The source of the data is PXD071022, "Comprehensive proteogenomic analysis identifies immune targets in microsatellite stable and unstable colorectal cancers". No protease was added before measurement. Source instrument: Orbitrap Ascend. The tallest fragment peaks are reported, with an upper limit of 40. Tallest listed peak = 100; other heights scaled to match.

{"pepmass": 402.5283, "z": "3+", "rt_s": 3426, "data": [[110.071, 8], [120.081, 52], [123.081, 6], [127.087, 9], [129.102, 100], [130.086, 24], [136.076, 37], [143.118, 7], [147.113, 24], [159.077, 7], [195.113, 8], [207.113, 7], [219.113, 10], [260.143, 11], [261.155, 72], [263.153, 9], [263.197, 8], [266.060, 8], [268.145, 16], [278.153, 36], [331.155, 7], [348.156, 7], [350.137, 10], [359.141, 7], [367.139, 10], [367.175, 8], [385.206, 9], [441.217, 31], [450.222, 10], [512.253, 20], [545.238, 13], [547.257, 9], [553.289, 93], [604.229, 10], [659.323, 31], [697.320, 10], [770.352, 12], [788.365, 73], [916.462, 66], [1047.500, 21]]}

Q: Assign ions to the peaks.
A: {"y1 +K": 147.113, "y2 +M": 278.153, "y3 +Y": 441.217, "y4 +A": 512.253, "y5 +F": 659.323, "y6 +E": 788.365, "y7 +K": 916.462, "y8 +M": 1047.500, "b2 +SA": 159.077, "b5 +MKE": 547.257, "y1-18": 129.102, "y1-17": 130.086, "y2-18": 260.143, "y6-18": 770.352, "y7-17^2+": 450.222, "internal-FA": 219.113, "internal-EFA": 348.156, "imm(F)": 120.081, "imm(Y)": 136.076}

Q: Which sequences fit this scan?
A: SAMKEFAYMK
Chance of being right: 99%

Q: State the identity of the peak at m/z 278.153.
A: At m/z 278.153: y2, corresponding to the last 2 residues (MK), charge 1+.

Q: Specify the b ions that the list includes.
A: b2 and b5.

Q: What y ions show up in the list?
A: y1, y2, y3, y4, y5, y6, y7 and y8.

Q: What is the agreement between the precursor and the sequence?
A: Computed m/z 402.5280, giving +0.8 ppm error.